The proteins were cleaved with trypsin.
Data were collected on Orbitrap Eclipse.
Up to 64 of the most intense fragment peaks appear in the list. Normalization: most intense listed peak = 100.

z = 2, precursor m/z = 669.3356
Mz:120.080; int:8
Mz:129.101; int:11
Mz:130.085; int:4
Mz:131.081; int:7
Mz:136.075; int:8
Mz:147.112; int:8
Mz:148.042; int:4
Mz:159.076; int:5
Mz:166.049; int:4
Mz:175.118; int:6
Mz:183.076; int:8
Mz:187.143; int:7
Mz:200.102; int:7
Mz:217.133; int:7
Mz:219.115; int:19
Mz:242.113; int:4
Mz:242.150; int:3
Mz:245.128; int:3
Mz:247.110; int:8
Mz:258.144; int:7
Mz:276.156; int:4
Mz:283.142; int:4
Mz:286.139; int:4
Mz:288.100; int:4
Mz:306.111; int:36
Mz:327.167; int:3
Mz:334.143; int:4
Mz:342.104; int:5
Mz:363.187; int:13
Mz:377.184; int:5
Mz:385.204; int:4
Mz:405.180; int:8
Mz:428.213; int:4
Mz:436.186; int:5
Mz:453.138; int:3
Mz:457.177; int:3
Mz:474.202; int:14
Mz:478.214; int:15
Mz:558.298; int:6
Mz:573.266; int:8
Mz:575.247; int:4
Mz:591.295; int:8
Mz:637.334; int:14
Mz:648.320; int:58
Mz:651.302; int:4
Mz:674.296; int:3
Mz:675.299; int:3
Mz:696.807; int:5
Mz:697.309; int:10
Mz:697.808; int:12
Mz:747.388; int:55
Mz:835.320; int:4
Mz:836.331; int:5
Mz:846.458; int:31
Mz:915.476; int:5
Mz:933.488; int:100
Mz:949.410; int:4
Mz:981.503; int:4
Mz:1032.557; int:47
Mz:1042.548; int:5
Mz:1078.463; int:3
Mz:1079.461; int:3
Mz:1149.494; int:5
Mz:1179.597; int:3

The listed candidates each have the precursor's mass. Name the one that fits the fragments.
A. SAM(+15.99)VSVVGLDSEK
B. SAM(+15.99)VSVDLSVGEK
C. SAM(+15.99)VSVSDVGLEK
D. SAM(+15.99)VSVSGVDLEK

Chosen: A (SAM(+15.99)VSVVGLDSEK). Matched b and y ion counts: 14 for A, 10 for B, 10 for C and 10 for D.

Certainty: 0.99
Assigned peaks: 147.112 y1 +K | 276.156 y2 +E | 363.187 y3 +S | 478.214 y4 +D | 591.295 y5 +L | 648.320 y6 +G | 747.388 y7 +V | 846.458 y8 +V | 933.488 y9 +S | 1032.557 y10 +V | 1179.597 y11 +M(+15.99) | 159.076 b2 +SA | 306.111 b3 +M(+15.99) | 405.180 b4 +V | 129.101 y1-H2O | 130.085 y1-NH3 | 258.144 y2-H2O | 915.476 y9-H2O | 242.113 b3-CH4SO | 288.100 b3-H2O | 428.213 b5-CH4SO | 474.202 b5-H2O | 573.266 b6-H2O | 131.081 a2 | 377.184 a4 | 637.334 prec-CH4SO²⁺ | 219.115 int. M(+15.99)V-CO | 247.110 int. M(+15.99)V | 286.139 int. GLD | 334.143 int. M(+15.99)VS